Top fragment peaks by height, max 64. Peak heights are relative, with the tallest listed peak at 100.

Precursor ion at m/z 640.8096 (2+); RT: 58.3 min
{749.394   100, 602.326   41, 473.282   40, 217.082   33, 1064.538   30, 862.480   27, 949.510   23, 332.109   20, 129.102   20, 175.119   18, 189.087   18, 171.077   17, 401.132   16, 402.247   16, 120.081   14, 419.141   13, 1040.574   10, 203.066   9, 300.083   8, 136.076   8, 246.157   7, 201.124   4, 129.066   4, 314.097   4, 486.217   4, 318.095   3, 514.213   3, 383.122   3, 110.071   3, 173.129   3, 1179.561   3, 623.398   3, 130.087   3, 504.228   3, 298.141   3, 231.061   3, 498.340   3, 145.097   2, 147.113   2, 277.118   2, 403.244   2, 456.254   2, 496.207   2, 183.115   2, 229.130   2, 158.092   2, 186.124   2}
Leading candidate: TDDSLFEAGVAR [secure, 99%]
Modifications: none
Calculated monoisotopic mass: 1279.6044 Da
Intensity explained: 84%
Backbone bonds with an ion: 10 of 11
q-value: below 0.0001
Source protein: isoleucine--tRNA ligase (LOC101253854, A0A3Q7IS42)
Location: 1005-1016
Protein's organism: Solanum lycopersicum
Observed mass: 1279.605 Da
Fragment matches: 120.081 imm(F); 129.066 int. AG; 158.092 y1-NH3; 173.129 int. SL-CO; 175.119 y1; 183.115 int. SL-H2O; 189.087 a2; 201.124 int. SL; 203.066 int. DS; 217.082 b2; 229.130 y2-NH3; 231.061 int. DD; 246.157 y2; 277.118 int. FE; 300.083 int. DDS-H2O; 314.097 b3-H2O; 318.095 int. DDS; 332.109 b3; 401.132 b4-H2O; 402.247 y4; 419.141 b4; 456.254 y5-NH3; 473.282 y5; 514.213 b5-H2O; 602.326 y6; 749.394 y7; 862.480 y8; 949.510 y9; 1064.538 y10; 1179.561 y11

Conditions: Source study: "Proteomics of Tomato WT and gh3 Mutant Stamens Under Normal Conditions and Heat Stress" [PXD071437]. The sample under study is from Solanum lycopersicum. Experimental condition: strain: Micro-Tom; material: stamens from 10 mm floral buds. The sample was digested using trypsin. The mass spectrometer used for acquisition was Q Exactive.